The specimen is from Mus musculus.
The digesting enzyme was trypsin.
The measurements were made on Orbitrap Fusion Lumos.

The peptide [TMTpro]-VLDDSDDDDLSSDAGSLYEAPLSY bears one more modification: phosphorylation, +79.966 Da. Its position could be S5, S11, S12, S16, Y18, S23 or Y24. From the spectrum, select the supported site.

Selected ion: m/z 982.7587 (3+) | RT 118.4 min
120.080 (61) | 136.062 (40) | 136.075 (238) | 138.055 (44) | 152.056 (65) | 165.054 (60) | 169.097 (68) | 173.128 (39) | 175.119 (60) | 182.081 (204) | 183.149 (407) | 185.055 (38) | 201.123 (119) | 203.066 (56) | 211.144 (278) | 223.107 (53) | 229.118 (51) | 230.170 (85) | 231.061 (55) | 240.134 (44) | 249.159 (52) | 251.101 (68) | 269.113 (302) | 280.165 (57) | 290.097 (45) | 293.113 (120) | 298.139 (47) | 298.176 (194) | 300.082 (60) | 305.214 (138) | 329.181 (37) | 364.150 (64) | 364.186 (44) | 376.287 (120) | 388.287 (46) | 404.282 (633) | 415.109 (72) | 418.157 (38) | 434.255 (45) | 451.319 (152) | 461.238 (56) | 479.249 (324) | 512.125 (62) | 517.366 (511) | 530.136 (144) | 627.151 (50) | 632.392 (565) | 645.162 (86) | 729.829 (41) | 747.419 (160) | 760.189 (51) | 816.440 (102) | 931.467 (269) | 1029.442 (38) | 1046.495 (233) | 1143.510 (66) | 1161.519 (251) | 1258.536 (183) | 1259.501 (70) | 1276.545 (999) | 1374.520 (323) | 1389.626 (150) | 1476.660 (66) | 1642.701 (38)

The peptide is [TMTpro]-VLDDS[Phospho]DDDDLSSDAGSLYEAPLSY; the site is S5. The evidence from b6+ at 1029.442, b8+ at 1259.501 and b9+ at 1374.520 fits S5 and not S11. The ion evidence from b6+ at 1029.442, b8+ at 1259.501 and b9+ at 1374.520 matches a modified S5 and not a modification on S12. The assignment to S5 agrees with b6+ at 1029.442, b8+ at 1259.501 and b9+ at 1374.520, while the assignment to S16 does not.

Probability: 99%
Fragment annotation:
182.081: y1+
269.113: y2+
479.249: y4+
404.282: b1+
517.366: b2+
632.392: b3+
747.419: b4+
1029.442: b6+
1259.501: b8+
1374.520: b9+
251.101: y2-H2O+
364.186: y3-H2O+
461.238: y4-H2O+
816.440: b5-H3PO4+
931.467: b6-H3PO4+
1046.495: b7-H3PO4+
1161.519: b8-H3PO4+
1276.545: b9-H3PO4+
1389.626: b10-H3PO4+
1476.660: b11-H3PO4+
376.287: a1+
169.097: internal-AP
173.128: internal-LS-CO
183.149: internal-PL-CO
185.055: internal-SD-H2O
201.123: internal-LS
203.066: internal-SD
211.144: internal-PL
229.118: internal-LD
231.061: internal-DD
280.165: internal-PLS-H2O
290.097: internal-SSD
293.113: internal-YE
298.139: internal-EAP
298.176: internal-PLS
329.181: internal-AGSL
364.150: internal-YEA
136.075: imm Y
305.214: intact tag